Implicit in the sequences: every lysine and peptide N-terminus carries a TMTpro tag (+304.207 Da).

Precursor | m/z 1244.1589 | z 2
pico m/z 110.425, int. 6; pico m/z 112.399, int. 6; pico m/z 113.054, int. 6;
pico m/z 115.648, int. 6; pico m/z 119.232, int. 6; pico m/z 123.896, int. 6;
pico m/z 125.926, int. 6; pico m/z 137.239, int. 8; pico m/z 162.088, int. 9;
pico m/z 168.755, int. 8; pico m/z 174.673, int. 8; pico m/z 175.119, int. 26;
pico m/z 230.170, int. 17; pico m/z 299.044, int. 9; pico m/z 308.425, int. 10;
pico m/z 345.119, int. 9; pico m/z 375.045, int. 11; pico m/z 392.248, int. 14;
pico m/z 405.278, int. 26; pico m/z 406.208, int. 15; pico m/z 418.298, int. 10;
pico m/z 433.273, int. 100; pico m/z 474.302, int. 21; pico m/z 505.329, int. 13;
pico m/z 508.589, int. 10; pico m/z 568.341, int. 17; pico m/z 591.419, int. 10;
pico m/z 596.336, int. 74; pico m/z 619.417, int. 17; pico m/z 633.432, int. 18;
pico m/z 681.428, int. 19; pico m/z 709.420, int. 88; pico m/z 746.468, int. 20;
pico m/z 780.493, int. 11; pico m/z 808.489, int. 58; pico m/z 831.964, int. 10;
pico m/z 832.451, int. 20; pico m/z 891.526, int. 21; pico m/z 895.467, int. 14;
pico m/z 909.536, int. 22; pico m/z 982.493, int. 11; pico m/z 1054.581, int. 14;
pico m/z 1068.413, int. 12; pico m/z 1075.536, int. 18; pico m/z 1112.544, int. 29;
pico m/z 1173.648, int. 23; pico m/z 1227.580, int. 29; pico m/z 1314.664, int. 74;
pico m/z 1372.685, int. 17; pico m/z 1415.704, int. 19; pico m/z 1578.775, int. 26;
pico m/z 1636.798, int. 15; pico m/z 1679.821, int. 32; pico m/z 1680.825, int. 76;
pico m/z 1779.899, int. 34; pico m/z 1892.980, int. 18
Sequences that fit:
#1 QYLVTYTPAAGGETQEVTVR [99%]
Modifications: only the fixed ones
Monoisotopic mass: 2486.2978 Da
Mass error: +2.2 ppm
Share of listed intensity explained: 57%
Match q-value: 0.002
Source protein: Collagen alpha-1(XII) chain (Col12a1, Q60847)
Position in protein: 843-862
Annotated peaks: y1 175.119 | y4 474.302 | y7 832.451 | y10 1075.536 | y13 1314.664 | y14 1415.704 | y15 1578.775 | y16 1679.821 | b1 433.273 | b2 596.336 | b3 709.420 | b4 808.489 | b5 909.536 | b7 1173.648 | b5-H2O 891.526 | b6-H2O 1054.581 | a1 405.278 | a2 568.341 | a3 681.428 | a4 780.493

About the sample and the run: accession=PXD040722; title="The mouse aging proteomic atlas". The sample is from Mus musculus. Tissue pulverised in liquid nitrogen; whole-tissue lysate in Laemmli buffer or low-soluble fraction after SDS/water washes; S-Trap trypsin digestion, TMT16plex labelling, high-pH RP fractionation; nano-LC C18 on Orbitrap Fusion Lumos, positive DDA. The sample: strain: C57BL/6J; genotype: wild type; mixed in run: ages 6, 15, 24 and 30 months. The protein sample was treated with trypsin for digestion. Note that the instrument was Orbitrap Fusion Lumos.